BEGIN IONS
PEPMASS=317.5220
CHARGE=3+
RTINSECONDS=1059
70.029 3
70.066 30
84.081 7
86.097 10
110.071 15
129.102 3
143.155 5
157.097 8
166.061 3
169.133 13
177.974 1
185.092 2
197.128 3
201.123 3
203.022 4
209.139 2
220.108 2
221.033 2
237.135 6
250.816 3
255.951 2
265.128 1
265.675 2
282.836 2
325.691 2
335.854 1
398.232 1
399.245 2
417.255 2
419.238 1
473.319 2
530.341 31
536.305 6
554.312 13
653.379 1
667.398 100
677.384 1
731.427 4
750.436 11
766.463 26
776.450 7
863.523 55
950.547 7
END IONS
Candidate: SPVHGGRKL [almost certain]
Chemical formula: C41H71N15O11
Monoisotopic mass: 949.5457 Da
Backbone bonds with an ion: 5 of 8
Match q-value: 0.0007
Residues the ladder does not order: G6-L9
Assignments: 667.398 [y6]; 863.523 [y8]; 530.341 [y5]; 70.066 [P immonium]; 766.463 [y7]; 110.071 [H immonium]; 169.133 [int(PV-CO)]; 86.097 [L/I immonium]; 157.097 [a2]; 950.547 [parent]; 84.081 [K-NH3 immonium]; 237.135 [int(VH)]; 197.128 [int(PV)]; 185.092 [b2]; 473.319 [y4]; 325.691 [y6-NH3²⁺]; 265.675 [y5²⁺]; 209.139 [int(VH-CO)]; 399.245 [int(GGRK)]

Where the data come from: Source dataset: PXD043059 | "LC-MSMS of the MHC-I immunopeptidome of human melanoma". Species: Homo sapiens. Recorded for this sample: extract: MHC class I immunoprecipitated peptides. There was no protease digestion in this experiment. Note that the instrument was orbitrap.